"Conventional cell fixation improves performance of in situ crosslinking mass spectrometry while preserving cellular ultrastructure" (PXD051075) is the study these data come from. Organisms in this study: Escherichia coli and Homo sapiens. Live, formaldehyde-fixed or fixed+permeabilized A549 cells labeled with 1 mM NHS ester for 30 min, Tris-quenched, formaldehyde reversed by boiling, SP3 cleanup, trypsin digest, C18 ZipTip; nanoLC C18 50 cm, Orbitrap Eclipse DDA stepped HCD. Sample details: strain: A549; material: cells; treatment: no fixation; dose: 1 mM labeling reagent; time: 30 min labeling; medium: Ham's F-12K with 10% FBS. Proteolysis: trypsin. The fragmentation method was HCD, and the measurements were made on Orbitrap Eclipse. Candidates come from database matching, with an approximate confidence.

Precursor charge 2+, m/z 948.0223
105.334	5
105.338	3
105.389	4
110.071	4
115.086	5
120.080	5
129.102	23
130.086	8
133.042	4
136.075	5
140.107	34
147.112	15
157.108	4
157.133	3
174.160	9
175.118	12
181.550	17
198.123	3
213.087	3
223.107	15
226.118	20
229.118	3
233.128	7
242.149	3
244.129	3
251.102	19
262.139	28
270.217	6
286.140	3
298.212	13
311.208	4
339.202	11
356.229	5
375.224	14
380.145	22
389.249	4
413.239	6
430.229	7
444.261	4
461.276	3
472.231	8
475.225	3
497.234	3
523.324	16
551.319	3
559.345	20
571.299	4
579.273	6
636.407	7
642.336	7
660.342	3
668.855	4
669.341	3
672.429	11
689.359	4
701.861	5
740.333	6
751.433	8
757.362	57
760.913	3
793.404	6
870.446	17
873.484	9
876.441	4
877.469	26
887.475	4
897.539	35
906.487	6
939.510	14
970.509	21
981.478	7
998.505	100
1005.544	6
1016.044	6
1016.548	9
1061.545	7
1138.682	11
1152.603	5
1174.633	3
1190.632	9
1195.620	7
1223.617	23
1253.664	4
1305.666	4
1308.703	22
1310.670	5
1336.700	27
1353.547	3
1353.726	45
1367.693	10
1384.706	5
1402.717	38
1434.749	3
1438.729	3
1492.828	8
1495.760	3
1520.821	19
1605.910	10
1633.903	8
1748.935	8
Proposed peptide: RWEVADLQPQLK[+56.0262]IDK (confidence 90%)
Modified residues: propionylation on K12
Monoisotopic mass: 1894.0312 Da
Intensity explained: 59%
Bond coverage: 11 of 14
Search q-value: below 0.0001
Protein match: Cytochrome b-c1 complex subunit 2, mitochondrial (UQCRC2, P22695)
Position in protein: 148-162
Protein's organism: Homo sapiens
Measured neutral mass: 1894.030 Da
Matched peaks: 129.102: y1-H2O; 130.086: y1-NH3; 147.112: y1; 198.123: internal QP-CO; 226.118: internal QP; 229.118: internal EV; 242.149: internal LQ; 244.129: y2-H2O; 262.139: y2; 270.217: internal LK[+56.0262]-CO; 286.140: internal VAD; 298.212: internal LK[+56.0262]; 339.202: internal LQP; 375.224: y3; 413.239: internal K[+56.0262]ID; 472.231: b3; 523.324: internal PQLK[+56.0262]; 559.345: y4; 571.299: b4; 636.407: internal PQLK[+56.0262]I; 642.336: b5; 660.342: b11-NH3++; 668.855: b11++; 672.429: y5; 740.333: b6-NH3; 751.433: internal PQLK[+56.0262]ID; 757.362: b6; 760.913: b12++; 870.446: b7; 897.539: y7; 939.510: precursor-NH3++; 970.509: a8; 981.478: b8-NH3; 998.505: b8; 1138.682: y9; 1195.620: a10; 1223.617: b10; 1308.703: a11; 1336.700: b11; 1492.828: a12; 1520.821: b12; 1605.910: a13; 1633.903: b13; 1748.935: b14